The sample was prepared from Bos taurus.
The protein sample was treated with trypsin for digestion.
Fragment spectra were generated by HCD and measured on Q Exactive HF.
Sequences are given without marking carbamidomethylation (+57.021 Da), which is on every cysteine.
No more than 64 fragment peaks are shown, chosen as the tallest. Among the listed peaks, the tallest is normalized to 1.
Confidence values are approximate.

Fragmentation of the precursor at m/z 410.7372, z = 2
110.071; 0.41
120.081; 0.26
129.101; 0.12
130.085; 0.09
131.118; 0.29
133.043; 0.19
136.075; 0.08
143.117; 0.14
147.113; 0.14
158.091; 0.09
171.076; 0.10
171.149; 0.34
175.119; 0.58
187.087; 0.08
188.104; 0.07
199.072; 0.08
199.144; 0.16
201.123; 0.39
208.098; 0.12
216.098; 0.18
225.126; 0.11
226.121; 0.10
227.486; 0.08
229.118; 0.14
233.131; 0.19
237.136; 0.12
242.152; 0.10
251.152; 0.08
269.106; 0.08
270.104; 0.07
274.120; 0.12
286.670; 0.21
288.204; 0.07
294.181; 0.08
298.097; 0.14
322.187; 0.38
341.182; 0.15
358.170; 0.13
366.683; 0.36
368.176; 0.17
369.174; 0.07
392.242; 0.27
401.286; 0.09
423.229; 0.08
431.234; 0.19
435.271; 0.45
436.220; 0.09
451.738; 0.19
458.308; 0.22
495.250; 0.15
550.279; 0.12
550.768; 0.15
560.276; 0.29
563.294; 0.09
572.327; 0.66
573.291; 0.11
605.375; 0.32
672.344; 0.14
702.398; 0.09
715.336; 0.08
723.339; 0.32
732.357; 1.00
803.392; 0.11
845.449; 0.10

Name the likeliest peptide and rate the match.
TNFGILR [very strong]

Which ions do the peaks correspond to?
y1 175.119; y2 288.204; y3 401.286; y4 458.308; y5 605.375; b2 216.098; y1-NH3 158.091; y6-NH3 702.398; b2-NH3 199.072; a2 188.104; immonium F 120.081

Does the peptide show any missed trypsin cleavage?
It has none.

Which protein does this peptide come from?
Methylcrotonoyl-CoA carboxylase beta chain, mitochondrial (MCCC2, E1BPP6), residues 566 to 572.

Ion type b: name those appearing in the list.
b2.